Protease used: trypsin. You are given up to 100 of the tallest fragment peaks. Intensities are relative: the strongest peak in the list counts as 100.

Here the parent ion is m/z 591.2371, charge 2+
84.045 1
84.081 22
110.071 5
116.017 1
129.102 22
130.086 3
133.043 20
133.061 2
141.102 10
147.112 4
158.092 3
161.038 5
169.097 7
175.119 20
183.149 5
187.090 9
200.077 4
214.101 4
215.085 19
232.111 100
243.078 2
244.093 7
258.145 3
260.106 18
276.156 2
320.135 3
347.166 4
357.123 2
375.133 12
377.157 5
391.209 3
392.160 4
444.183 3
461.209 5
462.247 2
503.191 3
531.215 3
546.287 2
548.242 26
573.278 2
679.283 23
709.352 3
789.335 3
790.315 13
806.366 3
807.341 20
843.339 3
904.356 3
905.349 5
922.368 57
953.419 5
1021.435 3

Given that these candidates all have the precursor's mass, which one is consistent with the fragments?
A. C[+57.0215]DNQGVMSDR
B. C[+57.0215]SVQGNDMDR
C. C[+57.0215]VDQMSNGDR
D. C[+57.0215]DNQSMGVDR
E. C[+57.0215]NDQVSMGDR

It is C, C[+57.0215]VDQMSNGDR.

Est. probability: 0.99
Fragment ions: 84.045 (Q-NH3 immonium), 133.043 (a1), 158.092 (y1-NH3), 175.119 (y1), 232.111 (a2), 244.093 (internal DQ), 260.106 (b2), 347.166 (y3), 357.123 (b3-H2O), 375.133 (b3), 444.183 (y4-NH3), 461.209 (y4), 503.191 (b4), 531.215 (y5-NH3), 548.242 (y5), 679.283 (y6), 789.335 (y7-H2O), 790.315 (y7-NH3), 807.341 (y7), 904.356 (y8-H2O), 905.349 (y8-NH3), 922.368 (y8), 1021.435 (y9)